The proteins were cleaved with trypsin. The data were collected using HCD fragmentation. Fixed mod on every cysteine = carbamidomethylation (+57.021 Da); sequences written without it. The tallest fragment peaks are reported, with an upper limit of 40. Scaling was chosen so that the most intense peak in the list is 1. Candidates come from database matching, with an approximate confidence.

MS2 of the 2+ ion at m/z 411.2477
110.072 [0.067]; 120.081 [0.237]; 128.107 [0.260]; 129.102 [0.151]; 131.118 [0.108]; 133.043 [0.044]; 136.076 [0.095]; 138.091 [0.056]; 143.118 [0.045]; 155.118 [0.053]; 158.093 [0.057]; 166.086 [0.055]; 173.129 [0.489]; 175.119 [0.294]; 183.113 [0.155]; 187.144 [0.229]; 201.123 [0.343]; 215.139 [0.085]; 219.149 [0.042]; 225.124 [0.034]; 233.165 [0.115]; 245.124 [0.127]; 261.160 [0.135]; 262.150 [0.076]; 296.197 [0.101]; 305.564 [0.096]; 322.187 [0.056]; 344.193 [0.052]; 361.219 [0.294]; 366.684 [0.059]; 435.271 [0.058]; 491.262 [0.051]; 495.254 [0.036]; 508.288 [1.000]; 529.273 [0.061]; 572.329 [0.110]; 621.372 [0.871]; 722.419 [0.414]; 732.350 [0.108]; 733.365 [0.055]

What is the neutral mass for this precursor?
M = (m/z − 1.00728) × 2 = 820.481 Da.

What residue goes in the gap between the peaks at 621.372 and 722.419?
The peaks are 101.047 apart, matching threonine (T) with residue mass 101.048.

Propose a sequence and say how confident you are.
VTIFVSR
Reliability: 99%

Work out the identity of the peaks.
{"y(4)+": 508.288, "y(5)+": 621.372, "a(2)+": 173.129, "y(6)+": 722.419, "b(2)+": 201.123, "y(1)+": 175.119, "y(3)+": 361.219, "F immonium": 120.081, "internal TI-CO": 187.144, "b(2)-H2O+": 183.113, "internal IF": 261.160, "y(2)-NH3+": 245.124, "internal IF-CO": 233.165, "b(3)-H2O+": 296.197, "internal TI": 215.139, "y(2)+": 262.150, "y(1)-NH3+": 158.093, "y(3)-NH3+": 344.193, "y(4)-NH3+": 491.262}

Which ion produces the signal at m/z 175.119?
m/z 175.119 is labelled y(1)+, which refers to the last residue (R), charge 1+.

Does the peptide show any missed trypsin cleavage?
None were missed.

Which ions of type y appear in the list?
y1, y2, y3, y4, y5 and y6.

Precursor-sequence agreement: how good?
m/z (calc) = 411.2476; error = +0.2 ppm.